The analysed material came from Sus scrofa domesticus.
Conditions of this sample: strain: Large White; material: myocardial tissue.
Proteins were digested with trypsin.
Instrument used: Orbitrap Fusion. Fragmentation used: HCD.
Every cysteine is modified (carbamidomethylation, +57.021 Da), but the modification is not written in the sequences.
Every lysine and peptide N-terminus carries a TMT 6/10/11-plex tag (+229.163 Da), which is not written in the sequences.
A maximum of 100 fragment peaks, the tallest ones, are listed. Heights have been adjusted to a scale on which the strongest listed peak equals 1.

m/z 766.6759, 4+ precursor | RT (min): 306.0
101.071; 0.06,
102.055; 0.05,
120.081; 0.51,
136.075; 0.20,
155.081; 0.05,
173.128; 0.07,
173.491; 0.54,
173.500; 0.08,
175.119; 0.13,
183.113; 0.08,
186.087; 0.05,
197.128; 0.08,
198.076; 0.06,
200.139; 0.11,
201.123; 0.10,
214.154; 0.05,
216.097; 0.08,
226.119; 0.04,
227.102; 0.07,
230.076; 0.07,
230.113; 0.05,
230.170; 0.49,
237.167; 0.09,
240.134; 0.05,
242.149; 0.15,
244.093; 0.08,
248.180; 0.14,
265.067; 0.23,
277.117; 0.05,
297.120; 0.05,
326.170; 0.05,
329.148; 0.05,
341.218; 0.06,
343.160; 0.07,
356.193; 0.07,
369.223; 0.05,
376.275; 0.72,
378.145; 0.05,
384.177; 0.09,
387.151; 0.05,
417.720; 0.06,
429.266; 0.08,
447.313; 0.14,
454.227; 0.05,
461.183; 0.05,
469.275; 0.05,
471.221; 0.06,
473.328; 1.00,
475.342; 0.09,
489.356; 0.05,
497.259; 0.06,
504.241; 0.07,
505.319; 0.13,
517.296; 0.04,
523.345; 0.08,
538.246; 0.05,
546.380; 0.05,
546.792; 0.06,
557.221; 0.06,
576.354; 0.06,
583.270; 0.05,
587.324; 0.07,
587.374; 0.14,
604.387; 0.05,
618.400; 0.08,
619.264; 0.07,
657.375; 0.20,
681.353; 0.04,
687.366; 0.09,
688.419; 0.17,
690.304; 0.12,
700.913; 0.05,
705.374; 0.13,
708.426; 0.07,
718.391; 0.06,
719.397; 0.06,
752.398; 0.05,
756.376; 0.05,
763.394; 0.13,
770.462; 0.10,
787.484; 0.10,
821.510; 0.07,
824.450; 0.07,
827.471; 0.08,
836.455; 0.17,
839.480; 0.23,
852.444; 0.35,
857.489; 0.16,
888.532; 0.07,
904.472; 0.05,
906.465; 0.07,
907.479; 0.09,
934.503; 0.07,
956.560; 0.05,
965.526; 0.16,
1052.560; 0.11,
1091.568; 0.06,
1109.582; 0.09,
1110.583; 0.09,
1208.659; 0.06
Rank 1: TWTSFLSGVNIQIVGDDLTVTNPK
Conf.: 99%
Modified residues: only the fixed ones | Formula: C133[13C]8H225N31[15N]2O42 | Calculated mass: 3062.6694 Da | Backbone bonds with an ion: 13 of 23 | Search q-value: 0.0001 | Neutral mass: 3062.674 Da | Residues the ladder does not order: T1-W2, T3-S4, N10-L18
Peak identities:
101.07 → Imm-Q
120.08 → Imm-F
230.17 → tag ion
237.17 → y2++
341.22 → int QIV
356.19 → int NIQ
376.28 → y1
387.15 → int VGDD
469.28 → int NIQI
473.33 → y2
517.30 → b2
587.37 → y3
687.37 → b4-H2O
688.42 → y4
705.37 → b4
770.46 → y5-NH3
787.48 → y5
824.45 → a5
852.44 → b5
888.53 → y6
965.53 → b6
1052.56 → b7
1091.57 → b8-H2O
1109.58 → b8
1110.58 → b8 isotope
1208.66 → b9